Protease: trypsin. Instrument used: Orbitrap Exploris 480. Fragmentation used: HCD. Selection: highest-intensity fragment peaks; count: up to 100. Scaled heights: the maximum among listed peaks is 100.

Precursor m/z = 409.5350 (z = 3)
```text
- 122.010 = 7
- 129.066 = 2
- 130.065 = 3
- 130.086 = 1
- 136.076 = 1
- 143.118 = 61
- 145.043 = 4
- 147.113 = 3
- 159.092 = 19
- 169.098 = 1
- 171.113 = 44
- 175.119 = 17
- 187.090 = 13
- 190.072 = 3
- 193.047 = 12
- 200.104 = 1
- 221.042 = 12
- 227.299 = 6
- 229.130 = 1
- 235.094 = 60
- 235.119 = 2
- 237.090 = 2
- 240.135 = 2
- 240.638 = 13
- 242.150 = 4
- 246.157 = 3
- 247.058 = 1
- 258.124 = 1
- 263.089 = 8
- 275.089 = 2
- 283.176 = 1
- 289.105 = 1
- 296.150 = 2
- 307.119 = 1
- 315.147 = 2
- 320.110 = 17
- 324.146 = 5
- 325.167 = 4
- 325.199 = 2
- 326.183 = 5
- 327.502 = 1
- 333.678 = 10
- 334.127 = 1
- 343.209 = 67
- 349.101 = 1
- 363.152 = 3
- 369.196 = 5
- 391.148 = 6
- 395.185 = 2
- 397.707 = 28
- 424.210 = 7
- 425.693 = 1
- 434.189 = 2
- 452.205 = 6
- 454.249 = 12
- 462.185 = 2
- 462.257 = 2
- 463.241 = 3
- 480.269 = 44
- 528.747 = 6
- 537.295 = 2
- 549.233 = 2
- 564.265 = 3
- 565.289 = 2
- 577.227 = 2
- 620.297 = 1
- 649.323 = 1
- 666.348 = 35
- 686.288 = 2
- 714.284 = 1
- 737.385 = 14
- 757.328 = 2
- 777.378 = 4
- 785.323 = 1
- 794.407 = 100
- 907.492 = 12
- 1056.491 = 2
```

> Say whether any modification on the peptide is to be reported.
Reportable modification: yes; methylthio (MMTS) blocking on C3.

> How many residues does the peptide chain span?
11 residues in total.

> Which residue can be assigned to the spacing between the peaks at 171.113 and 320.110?
The match is cysteine (C) with methylthio (MMTS) blocking: gap 148.997, residue mass 148.997.

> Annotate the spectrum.
175.119 is y1 +R, 246.157 is y2 +A, 343.209 is y3 +P, 480.269 is y4 +H, 240.638 is y4++, 666.348 is y5 +W, 333.678 is y5++, 737.385 is y6 +A, 369.196 is y6++, 794.407 is y7 +G, 397.707 is y7++, 907.492 is y8 +I, 454.249 is y8++, 1056.491 is y9 +C[+45.9877], 528.747 is y9++, 564.265 is y10++ +A, 171.113 is b2 +VA, 320.110 is b3 +C[+45.9877], 229.130 is y2-NH3, 325.199 is y3-H2O, 326.183 is y3-NH3, 462.257 is y4-H2O, 463.241 is y4-NH3, 649.323 is y5-NH3, 325.167 is y5-NH3++, 777.378 is y7-NH3, 143.118 is a2, 129.066 is int(GA), 169.098 is int(PA), 193.047 is int(AC[+45.9877]-CO), 221.042 is int(AC[+45.9877]), 235.094 is int(C[+45.9877]I-CO), 235.119 is int(HP), 242.150 is int(IGA), 258.124 is int(AW), 263.089 is int(C[+45.9877]I), 296.150 is int(WH-CO), 315.147 is int(GAW), 324.146 is int(WH), 334.127 is int(AC[+45.9877]I), 391.148 is int(AC[+45.9877]IG), 395.185 is int(AWH), 452.205 is int(GAWH), 159.092 is imm(W)

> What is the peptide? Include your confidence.
VAC[+45.9877]IGAWHPAR
Estimated confidence: confident
Could also be: none

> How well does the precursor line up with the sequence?
The error is -1.4 ppm relative to the theoretical m/z of 409.5356.

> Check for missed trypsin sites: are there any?
No site was missed.

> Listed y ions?
y1, y2, y3, y4, y5, y6, y7, y8, y9 and y10.